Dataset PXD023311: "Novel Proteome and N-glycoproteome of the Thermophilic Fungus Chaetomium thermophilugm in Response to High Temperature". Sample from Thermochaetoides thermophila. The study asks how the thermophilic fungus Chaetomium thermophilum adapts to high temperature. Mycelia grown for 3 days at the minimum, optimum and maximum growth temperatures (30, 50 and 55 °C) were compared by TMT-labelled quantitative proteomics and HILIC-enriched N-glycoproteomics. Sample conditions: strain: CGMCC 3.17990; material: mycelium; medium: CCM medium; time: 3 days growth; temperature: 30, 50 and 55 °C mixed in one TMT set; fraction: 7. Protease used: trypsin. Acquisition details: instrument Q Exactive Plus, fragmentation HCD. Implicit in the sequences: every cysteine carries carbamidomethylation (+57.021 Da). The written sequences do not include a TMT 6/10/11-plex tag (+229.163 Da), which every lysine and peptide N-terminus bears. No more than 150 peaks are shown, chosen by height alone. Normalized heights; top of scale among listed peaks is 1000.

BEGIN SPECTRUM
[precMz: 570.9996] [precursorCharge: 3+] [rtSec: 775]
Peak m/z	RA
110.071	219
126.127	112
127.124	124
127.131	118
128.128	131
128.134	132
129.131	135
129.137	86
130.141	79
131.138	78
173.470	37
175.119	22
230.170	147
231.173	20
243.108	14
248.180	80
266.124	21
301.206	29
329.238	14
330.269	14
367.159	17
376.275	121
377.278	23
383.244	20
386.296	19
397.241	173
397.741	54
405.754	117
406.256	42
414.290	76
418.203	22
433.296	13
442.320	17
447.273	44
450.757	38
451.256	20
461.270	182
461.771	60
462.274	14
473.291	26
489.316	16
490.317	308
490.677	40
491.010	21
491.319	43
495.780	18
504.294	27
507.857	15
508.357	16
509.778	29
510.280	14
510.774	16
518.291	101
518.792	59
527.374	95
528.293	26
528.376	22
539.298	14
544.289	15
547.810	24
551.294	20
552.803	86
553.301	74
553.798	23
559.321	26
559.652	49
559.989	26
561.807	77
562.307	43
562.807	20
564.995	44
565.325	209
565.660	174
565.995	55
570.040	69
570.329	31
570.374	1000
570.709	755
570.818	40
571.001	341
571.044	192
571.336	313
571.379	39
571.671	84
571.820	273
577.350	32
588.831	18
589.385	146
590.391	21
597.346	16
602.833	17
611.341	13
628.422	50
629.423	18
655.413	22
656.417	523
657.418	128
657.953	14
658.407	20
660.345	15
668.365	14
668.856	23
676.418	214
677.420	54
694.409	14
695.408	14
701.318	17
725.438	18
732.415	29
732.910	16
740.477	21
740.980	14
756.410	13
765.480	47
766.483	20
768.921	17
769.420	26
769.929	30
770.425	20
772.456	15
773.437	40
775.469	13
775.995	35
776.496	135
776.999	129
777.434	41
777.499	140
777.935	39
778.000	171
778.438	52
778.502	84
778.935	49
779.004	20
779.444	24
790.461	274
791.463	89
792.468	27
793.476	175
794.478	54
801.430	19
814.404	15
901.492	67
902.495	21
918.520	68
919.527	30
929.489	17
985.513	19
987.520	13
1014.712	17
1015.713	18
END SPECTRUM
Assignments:
| m/z | ion |
|---|---|
| 376.275 | y1 +K |
| 490.317 | y2 +N |
| 589.385 | y3 +V |
| 676.418 | y4 +S |
| 790.461 | y5 +N |
| 918.520 | y6 +Q |
| 528.293 | y7++ +H |
| 301.206 | b1 +A |
| 414.290 | b2 +I |
| 527.374 | b3 +L |
| 656.417 | b4 +E |
| 793.476 | b5 +H |
| 397.241 | b5++ |
| 461.270 | b6++ +Q |
| 518.291 | b7++ +N |
| 561.807 | b8++ +S |
| 611.341 | b9++ +V |
| 668.365 | b10++ +N |
| 473.291 | y2-NH3 |
| 571.379 | y3-H2O |
| 658.407 | y4-H2O |
| 772.456 | y5-H2O |
| 773.437 | y5-NH3 |
| 901.492 | y6-NH3 |
| 450.757 | y6-H2O++ |
| 775.469 | b5-H2O |
| 509.778 | b7-NH3++ |
| 552.803 | b8-H2O++ |
| 602.833 | b9-NH3++ |
| 386.296 | a2 |
| 628.422 | a4 |
| 765.480 | a5 |
| 564.995 | prec-H2O+++ |
| 565.325 | prec-NH3+++ |
| 571.001 | prec+++ |
| 243.108 | int QN |
| 266.124 | int HQ |
| 110.071 | immonium H |
| 230.170 | tag ion |
| 126.127 | reporter |
| 127.124 | reporter |
| 127.131 | reporter |
| 128.128 | reporter |
| 128.134 | reporter |
| 129.131 | reporter |
| 129.137 | reporter |
| 130.141 | reporter |
| 131.138 | reporter |
| 231.173 | tag ion isotope |
| 377.278 | y1 isotope |
| 397.741 | b5++ isotope |
| 451.256 | y6-H2O++ isotope |
| 461.771 | b6++ isotope |
| 462.274 | b6++ 2nd isotope |
| 491.319 | y2 isotope |
| 510.280 | b7-NH3++ isotope |
| 518.792 | b7++ isotope |
| 528.376 | b3 isotope |
| 553.301 | b8-H2O++ isotope |
| 553.798 | b8-H2O++ 2nd isotope |
| 562.307 | b8++ isotope |
| 562.807 | b8++ 2nd isotope |
| 565.660 | prec-NH3+++ isotope |
| 565.995 | prec-NH3+++ 2nd isotope |
| 571.336 | prec+++ isotope |
| 571.671 | prec+++ 2nd isotope |
| 590.391 | y3 isotope |
| 629.423 | a4 isotope |
| 657.418 | b4 isotope |
| 677.420 | y4 isotope |
| 766.483 | a5 isotope |
| 791.463 | y5 isotope |
| 792.468 | y5 2nd isotope |
| 794.478 | b5 isotope |
| 902.495 | y6-NH3 isotope |
| 919.527 | y6 isotope |
Top hit: AILEHQNSVNK
Posterior probability: 99%
Chemical formula: C69[13C]8H129N19[15N]2O22
Share of listed intensity explained: 59%
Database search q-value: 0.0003
Protein: Phosphatase 2C-like protein (CTHT_0026620, G0S6L3)
Location: 448-458
Neutral mass: 1709.977 Da
Order not fixed by the main ion series: none
Looks chimeric with: VLPADNER/2 at m/z 571.82, with y1 175.119, y3 418.203, b2 442.320, y6 701.318, b5 725.438, y7 814.404